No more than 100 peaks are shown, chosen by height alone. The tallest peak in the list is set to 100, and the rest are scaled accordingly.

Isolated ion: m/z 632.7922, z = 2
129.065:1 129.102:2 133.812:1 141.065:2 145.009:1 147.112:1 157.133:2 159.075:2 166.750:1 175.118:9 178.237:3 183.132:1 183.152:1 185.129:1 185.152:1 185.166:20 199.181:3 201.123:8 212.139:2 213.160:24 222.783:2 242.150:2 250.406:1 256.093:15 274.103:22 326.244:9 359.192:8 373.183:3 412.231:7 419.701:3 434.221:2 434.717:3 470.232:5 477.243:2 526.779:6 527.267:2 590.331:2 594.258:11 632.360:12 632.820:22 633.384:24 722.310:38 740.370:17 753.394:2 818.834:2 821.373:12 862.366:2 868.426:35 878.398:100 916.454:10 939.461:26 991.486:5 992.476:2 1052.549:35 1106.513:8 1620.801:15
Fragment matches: b2-H2O at 141.065, b2 at 159.075, y1 at 175.118, b3-H2O at 256.093, b3 at 274.103, y3 at 434.221, y4 at 594.258, y5 at 722.310, y6 at 821.373, y7 at 878.398, y8 at 991.486, y9 at 1106.513
Peptide matches:
#1 ASDIGVQC(+57.02)C(+57.02)VR (prob. 0.99)
Modifications: carbamidomethylation on C8 and carbamidomethylation on C9 | Chemical formula: C49H85N17O18S2 | Precursor mass error: -0.1 ppm | Intensity explained: 40% | Bond coverage: 8 of 10 | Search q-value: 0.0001

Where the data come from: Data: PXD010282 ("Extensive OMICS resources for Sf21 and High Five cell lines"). The study covers Spodoptera frugiperda and Trichoplusia ni. The protease here was trypsin. Processing: isotope clusters collapsed and converted to charge 1; other peaks left as measured.